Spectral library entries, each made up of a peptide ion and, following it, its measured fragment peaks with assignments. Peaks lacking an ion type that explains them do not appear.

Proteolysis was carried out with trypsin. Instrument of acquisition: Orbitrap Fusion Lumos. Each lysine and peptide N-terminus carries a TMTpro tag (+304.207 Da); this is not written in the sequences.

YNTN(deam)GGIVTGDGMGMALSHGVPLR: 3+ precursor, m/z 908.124
pic 305.214 / 8 [tag ion]
pic 331.124 / 12 [internal NTN(deam)]
pic 339.705 / 10 [y6²⁺]
pic 368.228 / 6 [y3-NH3]
pic 385.255 / 52 [y3]
pic 468.278 / 18 [b1]
pic 484.323 / 9 [y4]
pic 541.344 / 37 [y5]
pic 569.312 / 8 [y11²⁺]
pic 663.342 / 9 [y13²⁺]
pic 678.403 / 26 [y6]
pic 683.366 / 23 [b3]
pic 765.437 / 40 [y7]
pic 798.394 / 27 [b4]
pic 855.418 / 15 [b5]
pic 878.524 / 26 [y8]
pic 912.436 / 100 [b6]
pic 949.555 / 37 [y9]
pic 997.530 / 21 [a7]
pic 1025.520 / 72 [b7]
pic 1080.592 / 13 [y10]
pic 1124.588 / 31 [b8]
pic 1137.617 / 52 [y11]
pic 1268.657 / 10 [y12]
pic 1282.664 / 7 [b10]
pic 1283.669 / 10 [b10 iso1]
pic 1325.681 / 27 [y13]
pic 1397.685 / 7 [b11]
pic 1440.706 / 10 [y14]
pic 1497.726 / 26 [y15]
pic 1598.774 / 28 [y16]
pic 1599.780 / 31 [y16 iso1]
pic 1697.838 / 10 [y17]
Assignment confidence: firm

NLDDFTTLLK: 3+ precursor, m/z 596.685
pic 120.081 / 30 [immonium F]
pic 231.061 / 3 [internal DD]
pic 305.215 / 7 [tag ion]
pic 419.257 / 17 [b1]
pic 451.320 / 81 [y1]
pic 532.342 / 12 [b2]
pic 564.403 / 74 [y2]
pic 647.367 / 19 [b3]
pic 677.490 / 13 [y3]
pic 762.394 / 100 [b4]
pic 778.535 / 9 [y4]
pic 881.469 / 5 [a5]
pic 909.461 / 19 [b5]
pic 992.503 / 11 [b6-H2O]
pic 1010.510 / 5 [b6]
pic 1093.547 / 14 [b7-H2O]
pic 1111.559 / 5 [b7]
Assignment confidence: firm

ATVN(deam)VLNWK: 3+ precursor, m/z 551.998
pic 305.213 / 16 [tag ion]
pic 310.689 / 8 [y2-NH3²⁺]
pic 376.250 / 11 [b1]
pic 451.319 / 92 [y1]
pic 459.289 / 6 [b2-H2O]
pic 477.298 / 20 [b2]
pic 576.367 / 16 [b3]
pic 637.399 / 24 [y2]
pic 691.394 / 100 [b4]
pic 734.418 / 13 [y3-NH3]
pic 751.443 / 16 [y3]
pic 790.462 / 37 [b5]
pic 903.541 / 8 [b6]
pic 1017.580 / 4 [b7]
Assignment confidence: firm

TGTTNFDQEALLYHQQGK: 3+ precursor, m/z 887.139
pic 258.108 / 15 [internal QE]
pic 301.129 / 19 [internal YH]
pic 305.214 / 23 [tag ion]
pic 373.133 / 12 [internal DQE]
pic 406.262 / 32 [b1]
pic 442.749 / 14 [y5-NH3²⁺]
pic 451.262 / 68 [y5²⁺]
pic 451.319 / 29 [y1]
pic 508.341 / 88 [y2]
pic 532.793 / 16 [y6²⁺]
pic 564.330 / 27 [b3]
pic 619.372 / 30 [y3-NH3]
pic 636.399 / 100 [y3]
pic 665.374 / 32 [b4]
pic 747.434 / 30 [y4-NH3]
pic 764.457 / 87 [y4]
pic 779.421 / 50 [b5]
pic 901.516 / 91 [y5]
pic 926.485 / 43 [b6]
pic 1041.516 / 72 [b7]
pic 1064.580 / 48 [y6]
pic 1169.578 / 21 [b8]
pic 1177.669 / 25 [y7]
pic 1298.617 / 19 [b9]
pic 1299.617 / 21 [b9 iso1]
pic 1369.655 / 45 [b10]
pic 1482.745 / 32 [b11]
pic 1758.880 / 14 [b13]
Assignment confidence: firm

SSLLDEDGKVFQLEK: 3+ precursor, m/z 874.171
pic 305.214 / 54 [tag ion]
pic 392.246 / 31 [b1]
pic 451.318 / 100 [y1]
pic 580.364 / 40 [y2]
pic 592.362 / 47 [b3]
pic 693.443 / 77 [y3]
pic 705.447 / 40 [b4]
pic 777.436 / 75 [b9²⁺]
pic 778.985 / 73 [y8²⁺]
pic 820.474 / 50 [b5]
pic 821.497 / 34 [y4]
pic 826.975 / 52 [b10²⁺]
pic 868.498 / 29 [prec-NH3³⁺]
pic 900.503 / 39 [b11²⁺]
pic 901.022 / 40 [y10²⁺]
pic 958.539 / 30 [y11²⁺]
pic 964.535 / 63 [b12²⁺]
pic 968.569 / 58 [y5]
pic 1021.068 / 22 [b13²⁺]
pic 1064.543 / 66 [b7]
pic 1067.640 / 30 [y6]
Assignment confidence: firm